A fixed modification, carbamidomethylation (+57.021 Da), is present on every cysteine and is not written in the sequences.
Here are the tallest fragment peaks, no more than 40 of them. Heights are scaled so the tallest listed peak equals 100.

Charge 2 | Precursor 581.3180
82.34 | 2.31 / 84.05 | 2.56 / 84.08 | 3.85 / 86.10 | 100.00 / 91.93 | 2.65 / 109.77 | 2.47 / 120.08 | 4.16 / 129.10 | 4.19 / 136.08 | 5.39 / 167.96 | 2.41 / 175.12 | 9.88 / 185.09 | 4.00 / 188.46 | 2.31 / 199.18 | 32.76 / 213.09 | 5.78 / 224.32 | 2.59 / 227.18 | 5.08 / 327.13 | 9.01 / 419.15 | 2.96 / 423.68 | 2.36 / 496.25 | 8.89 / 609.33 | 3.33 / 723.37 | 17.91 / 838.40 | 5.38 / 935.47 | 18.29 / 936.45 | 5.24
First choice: ILPDNLSYAR (0.99)
PTMs: none | Theoretical neutral mass: 1160.6190 Da | Matched intensity: 82% | Cleavages seen: 6 of 9 | Protein match: Nucleolar protein 58 (SMACR_08272, A0A8S8ZKM5) | Location: 200-209 | Precursor neutral mass: 1160.621 Da | Residues whose order the peaks leave open: S7-A9
Explained peaks:
86.10  L/I immonium
136.08  Y immonium
175.12  y1
185.09  internal PD-CO
199.18  a2
213.09  internal PD
227.18  b2
496.25  y4
609.33  y5
723.37  y6
838.40  y7
935.47  y8

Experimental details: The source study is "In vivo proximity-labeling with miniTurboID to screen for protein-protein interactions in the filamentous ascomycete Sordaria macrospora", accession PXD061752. The origin of the sample is Sordaria macrospora. Proximity labeling (BioID) with a smaller miniTurboID biotin ligase was tested in the filamentous fungus Sordaria macrospora, using the STRIPAK interactor SCI1 as bait. Strains expressing SCI1-TurboID, SCI1-miniTurboID (complementing a sci1 deletion) or free TurboID (control) were grown in three biological replicates, and biotinylated proteins were enriched and identified by label-free LC-MS. Experimental condition: material: mycelium, biotin affinity-enriched proteins; medium: Biomalt maize medium. enzyme=trypsin. MS used: Q Exactive HF. Note that fragments of known charge are reported as if singly charged.